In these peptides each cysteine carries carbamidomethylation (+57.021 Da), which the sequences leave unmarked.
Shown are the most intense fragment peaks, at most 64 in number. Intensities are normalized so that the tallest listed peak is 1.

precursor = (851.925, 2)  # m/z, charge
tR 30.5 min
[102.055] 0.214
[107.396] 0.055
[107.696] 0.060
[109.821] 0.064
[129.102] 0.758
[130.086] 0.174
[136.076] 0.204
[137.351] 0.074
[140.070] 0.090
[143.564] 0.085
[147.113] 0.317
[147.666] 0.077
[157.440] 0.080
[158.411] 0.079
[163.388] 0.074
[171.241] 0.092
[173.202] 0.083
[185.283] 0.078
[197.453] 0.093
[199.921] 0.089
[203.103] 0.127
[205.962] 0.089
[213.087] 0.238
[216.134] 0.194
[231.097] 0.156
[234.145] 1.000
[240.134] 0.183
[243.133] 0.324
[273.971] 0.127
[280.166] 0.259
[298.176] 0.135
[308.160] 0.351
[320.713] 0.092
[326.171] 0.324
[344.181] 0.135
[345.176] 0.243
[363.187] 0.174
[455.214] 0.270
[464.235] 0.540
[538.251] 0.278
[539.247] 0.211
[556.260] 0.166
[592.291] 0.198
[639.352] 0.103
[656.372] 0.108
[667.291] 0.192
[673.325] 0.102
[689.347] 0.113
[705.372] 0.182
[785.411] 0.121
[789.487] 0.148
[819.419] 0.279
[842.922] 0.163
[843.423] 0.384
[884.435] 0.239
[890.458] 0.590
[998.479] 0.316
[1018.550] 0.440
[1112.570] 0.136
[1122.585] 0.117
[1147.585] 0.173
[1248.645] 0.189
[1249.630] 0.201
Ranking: {"(pyro)-QTLETEKANLQTESK": 0.99}
Modifications: cyclisation to pyroglutamate on the N-terminus; Chemical formula: C71H119N19O29; Backbone bonds with an ion: 13 of 14
Assignments: {"147.11": "y1", "234.15": "y2", "363.19": "y3", "464.24": "y4", "592.29": "y5", "705.37": "y6", "819.42": "y7", "890.46": "y8", "1018.55": "y9", "1147.59": "y10", "1248.65": "y11", "689.35": "y12++", "213.09": "b2", "326.17": "b3", "455.21": "b4", "556.26": "b5", "884.44": "b8", "998.48": "b9", "129.10": "y1-H2O", "130.09": "y1-NH3", "216.13": "y2-H2O", "345.18": "y3-H2O", "308.16": "b3-H2O", "538.25": "b5-H2O", "667.29": "b6-H2O", "298.18": "a3", "842.92": "p-H2O++", "203.10": "internal ET-CO", "231.10": "internal ET", "243.13": "internal LE", "344.18": "internal TLE", "102.06": "imm E"}

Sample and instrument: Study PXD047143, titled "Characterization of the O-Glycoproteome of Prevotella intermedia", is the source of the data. Species of origin: Prevotella intermedia ATCC 25611 = DSM 20706. The protease here was trypsin. Spectra were acquired on Orbitrap Fusion Lumos.